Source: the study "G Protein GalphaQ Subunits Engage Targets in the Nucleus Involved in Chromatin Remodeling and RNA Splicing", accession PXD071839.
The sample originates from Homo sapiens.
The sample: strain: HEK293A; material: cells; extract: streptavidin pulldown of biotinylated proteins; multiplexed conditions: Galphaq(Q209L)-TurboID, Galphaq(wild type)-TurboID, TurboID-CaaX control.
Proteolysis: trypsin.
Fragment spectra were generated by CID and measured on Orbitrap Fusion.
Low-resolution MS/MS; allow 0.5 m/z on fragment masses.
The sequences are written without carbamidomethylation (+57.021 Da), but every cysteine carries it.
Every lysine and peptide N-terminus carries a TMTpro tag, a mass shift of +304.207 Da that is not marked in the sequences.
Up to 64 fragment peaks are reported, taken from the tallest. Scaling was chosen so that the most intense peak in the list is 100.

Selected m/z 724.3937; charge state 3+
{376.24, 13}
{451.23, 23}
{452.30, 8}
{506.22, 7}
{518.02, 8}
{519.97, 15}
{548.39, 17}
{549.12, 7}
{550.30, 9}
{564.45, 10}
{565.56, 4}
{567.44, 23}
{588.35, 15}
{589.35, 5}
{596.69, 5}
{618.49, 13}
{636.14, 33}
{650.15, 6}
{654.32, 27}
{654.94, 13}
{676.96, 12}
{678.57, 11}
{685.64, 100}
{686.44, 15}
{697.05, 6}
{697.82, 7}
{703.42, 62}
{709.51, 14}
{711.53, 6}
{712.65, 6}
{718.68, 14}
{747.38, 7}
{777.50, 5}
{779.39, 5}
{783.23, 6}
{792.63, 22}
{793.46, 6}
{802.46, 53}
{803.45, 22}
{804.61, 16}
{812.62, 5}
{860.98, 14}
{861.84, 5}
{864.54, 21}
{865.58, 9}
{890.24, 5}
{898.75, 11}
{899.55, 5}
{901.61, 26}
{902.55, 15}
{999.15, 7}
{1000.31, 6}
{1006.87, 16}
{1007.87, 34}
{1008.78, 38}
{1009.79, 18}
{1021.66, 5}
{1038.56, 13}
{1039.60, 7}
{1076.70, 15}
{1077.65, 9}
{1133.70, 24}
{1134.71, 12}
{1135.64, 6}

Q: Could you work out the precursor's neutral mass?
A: Applying (m/z − 1.00728) × 3 yields 2170.159 Da.

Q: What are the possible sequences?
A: APDVDVHGPDWNLK
How sure: very strong, 99%

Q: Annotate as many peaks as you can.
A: 685.64 is y9^2, 802.46 is b5, 636.14 is y8^2, 654.32 is b10^2, 901.61 is b6, 1133.70 is y7, 567.44 is y7^2, 803.45 is b5+i, 792.63 is y11^2, 864.54 is y4, 548.39 is b8^2, 519.97 is b7^2, 1076.70 is y6, 588.35 is b3, 902.55 is b6+i, 860.98 is b13^2, 718.68 is p-H2O^3, 1038.56 is b7, 376.24 is b1, 1134.71 is y7+i, 898.75 is y13^2, 678.57 is y3, 564.45 is y2, 1077.65 is y6+i, 865.58 is y4+i, 747.38 is b11^2, 1039.60 is b7+i, 589.35 is b3+i, 565.56 is y2+i

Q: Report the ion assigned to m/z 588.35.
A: The ion observed at m/z 588.35 is b3. It represents the first 3 residues (APD), charge 1+.

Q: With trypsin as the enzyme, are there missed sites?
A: No, none.